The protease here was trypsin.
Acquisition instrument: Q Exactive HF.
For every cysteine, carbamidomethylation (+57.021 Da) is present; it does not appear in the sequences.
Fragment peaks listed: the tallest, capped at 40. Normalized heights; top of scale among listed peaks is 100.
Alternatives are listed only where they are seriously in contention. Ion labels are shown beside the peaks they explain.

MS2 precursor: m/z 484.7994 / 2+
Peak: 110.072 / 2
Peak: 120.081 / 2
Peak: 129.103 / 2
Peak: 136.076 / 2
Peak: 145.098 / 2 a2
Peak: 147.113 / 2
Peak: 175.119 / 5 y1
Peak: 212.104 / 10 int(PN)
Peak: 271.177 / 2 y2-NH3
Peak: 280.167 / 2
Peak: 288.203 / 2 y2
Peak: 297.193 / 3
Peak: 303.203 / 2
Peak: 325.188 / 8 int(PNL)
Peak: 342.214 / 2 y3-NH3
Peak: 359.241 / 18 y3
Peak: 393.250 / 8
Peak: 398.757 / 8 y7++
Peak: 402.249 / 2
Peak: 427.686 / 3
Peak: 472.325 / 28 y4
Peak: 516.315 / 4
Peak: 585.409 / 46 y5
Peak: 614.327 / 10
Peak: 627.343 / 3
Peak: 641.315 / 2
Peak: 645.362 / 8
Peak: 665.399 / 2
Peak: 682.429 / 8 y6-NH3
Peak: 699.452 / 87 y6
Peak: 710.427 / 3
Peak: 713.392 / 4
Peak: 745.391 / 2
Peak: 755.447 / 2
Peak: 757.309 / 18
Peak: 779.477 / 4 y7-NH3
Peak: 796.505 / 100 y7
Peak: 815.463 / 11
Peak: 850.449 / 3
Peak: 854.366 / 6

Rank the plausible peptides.
ATPNLIAIR - secure

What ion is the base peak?
m/z 796.505 is due to y7, that is, the last 7 residues (PNLIAIR), charge 1+.

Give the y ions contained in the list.
y1, y2, y3, y4, y5, y6 and y7.

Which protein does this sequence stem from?
transketolase (BN1205_009730, A0A0F7UQR5, Toxoplasma gondii), residues 740 to 748; the same sequence is also encoded elsewhere (other genes: 1).

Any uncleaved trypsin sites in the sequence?
No missed cleavages.